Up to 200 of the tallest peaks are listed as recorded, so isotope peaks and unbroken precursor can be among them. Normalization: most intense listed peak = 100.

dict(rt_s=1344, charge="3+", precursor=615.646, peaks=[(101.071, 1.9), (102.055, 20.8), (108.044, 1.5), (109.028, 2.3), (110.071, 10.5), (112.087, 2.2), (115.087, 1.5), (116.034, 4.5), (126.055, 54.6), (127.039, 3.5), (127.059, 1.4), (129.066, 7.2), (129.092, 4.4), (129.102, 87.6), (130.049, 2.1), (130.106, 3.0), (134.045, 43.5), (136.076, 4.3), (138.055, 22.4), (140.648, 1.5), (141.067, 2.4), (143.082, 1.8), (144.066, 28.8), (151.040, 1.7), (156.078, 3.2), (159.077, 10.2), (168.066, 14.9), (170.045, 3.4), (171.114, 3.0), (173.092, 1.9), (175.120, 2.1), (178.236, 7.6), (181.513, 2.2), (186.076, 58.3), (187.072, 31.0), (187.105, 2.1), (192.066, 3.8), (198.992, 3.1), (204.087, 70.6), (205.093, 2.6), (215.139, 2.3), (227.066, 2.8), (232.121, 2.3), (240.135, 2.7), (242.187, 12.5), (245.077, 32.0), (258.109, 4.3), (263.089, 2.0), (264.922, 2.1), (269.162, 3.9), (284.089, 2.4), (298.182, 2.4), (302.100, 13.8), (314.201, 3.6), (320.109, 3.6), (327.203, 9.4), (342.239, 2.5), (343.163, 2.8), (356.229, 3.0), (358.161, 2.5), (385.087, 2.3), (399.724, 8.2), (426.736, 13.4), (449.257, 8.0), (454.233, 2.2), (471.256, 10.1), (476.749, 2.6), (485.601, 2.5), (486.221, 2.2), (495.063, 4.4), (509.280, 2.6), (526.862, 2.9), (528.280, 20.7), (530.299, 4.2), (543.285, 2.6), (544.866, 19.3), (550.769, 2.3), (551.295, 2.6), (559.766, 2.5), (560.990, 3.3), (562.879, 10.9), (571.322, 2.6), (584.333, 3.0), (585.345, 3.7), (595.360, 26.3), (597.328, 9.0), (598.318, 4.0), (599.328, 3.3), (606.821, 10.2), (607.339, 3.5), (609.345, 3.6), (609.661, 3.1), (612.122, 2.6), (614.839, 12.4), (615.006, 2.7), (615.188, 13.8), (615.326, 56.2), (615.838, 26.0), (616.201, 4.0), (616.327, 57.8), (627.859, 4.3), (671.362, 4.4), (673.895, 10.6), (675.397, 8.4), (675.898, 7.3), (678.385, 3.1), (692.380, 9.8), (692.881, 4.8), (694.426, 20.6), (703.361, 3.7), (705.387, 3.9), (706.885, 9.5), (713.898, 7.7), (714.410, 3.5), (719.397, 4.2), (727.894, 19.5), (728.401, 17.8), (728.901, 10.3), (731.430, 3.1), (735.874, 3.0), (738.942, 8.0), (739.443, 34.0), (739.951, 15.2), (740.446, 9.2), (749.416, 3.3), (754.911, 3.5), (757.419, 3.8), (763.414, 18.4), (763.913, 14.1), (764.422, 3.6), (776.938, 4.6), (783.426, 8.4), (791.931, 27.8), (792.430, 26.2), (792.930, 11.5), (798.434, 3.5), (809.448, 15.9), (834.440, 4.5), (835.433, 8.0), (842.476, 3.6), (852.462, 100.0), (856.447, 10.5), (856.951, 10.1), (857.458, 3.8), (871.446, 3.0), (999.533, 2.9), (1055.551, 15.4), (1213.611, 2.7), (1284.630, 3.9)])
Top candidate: LKNDIKKEDGLEAAGED
Confidence: 99%
Mods: none
Matched intensity: 25%
Backbone bonds with an ion: 11 of 16
Neutral mass: 1843.916 Da
Annotation: 134.045 = y1; 263.089 = y2; 320.109 = y3; 242.187 = b2; 356.229 = b3; 471.256 = b4; 584.333 = b5; 571.322 = b10++; 627.859 = b11++; 692.380 = b12++; 727.894 = b13++; 763.414 = b14++; 791.931 = b15++; 856.447 = b16++; 116.034 = y1-H2O; 245.077 = y2-H2O; 302.100 = y3-H2O; 454.233 = b4-NH3; 694.426 = b6-H2O; 719.397 = b13-NH3++; 754.911 = b14-NH3++; 783.426 = b15-NH3++; 258.109 = int AGE; 343.163 = int NDI; 102.055 = imm E; 692.881 = b12++ isotope; 728.401 = b13++ isotope; 728.901 = b13++ 2nd isotope; 763.913 = b14++ isotope; 792.430 = b15++ isotope; 792.930 = b15++ 2nd isotope; 856.951 = b16++ isotope; 857.458 = b16++ 2nd isotope

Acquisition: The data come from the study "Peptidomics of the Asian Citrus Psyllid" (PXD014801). Species sampled: Diaphorina citri. No protease was added before measurement. For these measurements the instrument was Orbitrap Fusion Lumos.